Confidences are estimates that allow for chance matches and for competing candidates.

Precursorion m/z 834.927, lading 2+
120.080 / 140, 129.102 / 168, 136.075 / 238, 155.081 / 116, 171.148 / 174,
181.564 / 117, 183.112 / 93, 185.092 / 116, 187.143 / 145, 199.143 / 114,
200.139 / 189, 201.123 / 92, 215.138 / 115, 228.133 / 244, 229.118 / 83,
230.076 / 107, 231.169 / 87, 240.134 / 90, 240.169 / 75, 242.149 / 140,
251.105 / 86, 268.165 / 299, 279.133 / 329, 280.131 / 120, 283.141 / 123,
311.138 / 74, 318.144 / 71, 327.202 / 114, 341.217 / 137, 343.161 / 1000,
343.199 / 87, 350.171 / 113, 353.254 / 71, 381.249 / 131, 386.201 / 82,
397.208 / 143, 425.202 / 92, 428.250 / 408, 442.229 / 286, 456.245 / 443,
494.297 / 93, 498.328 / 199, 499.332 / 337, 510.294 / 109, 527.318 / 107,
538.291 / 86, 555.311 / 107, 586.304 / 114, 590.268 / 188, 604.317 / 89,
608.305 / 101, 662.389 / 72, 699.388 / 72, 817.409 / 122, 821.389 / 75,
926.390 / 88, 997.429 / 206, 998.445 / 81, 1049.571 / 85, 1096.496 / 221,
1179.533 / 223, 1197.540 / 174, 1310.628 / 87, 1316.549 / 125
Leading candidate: FYEKENDAVTIQVL - 99%
Chemical formula: C76H117N17O25
Calculated mass: 1667.8407 Da
Cleavages seen: 7 of 13
Protein match: Vacuolar protein sorting-associated protein 35 (VPS35, Q96QK1)
Taxon: Homo sapiens
Residues whose order the peaks leave open: F1-Y2, E3-D7, V13-L14
Peak labels:
m/z 120.080: immonium F
m/z 136.075: immonium Y
m/z 231.169: y2
m/z 283.141: a2
m/z 311.138: b2
m/z 341.217: y3-18
m/z 590.268: b10-18^2
m/z 926.390: b7
m/z 997.429: b8
m/z 1096.496: b9
m/z 1179.533: b10-18
m/z 1197.540: b10
m/z 1310.628: b11

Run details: The sample derives from Homo sapiens. The proteins underwent chymotrypsin digestion. Instrument: Orbitrap Eclipse, HCD.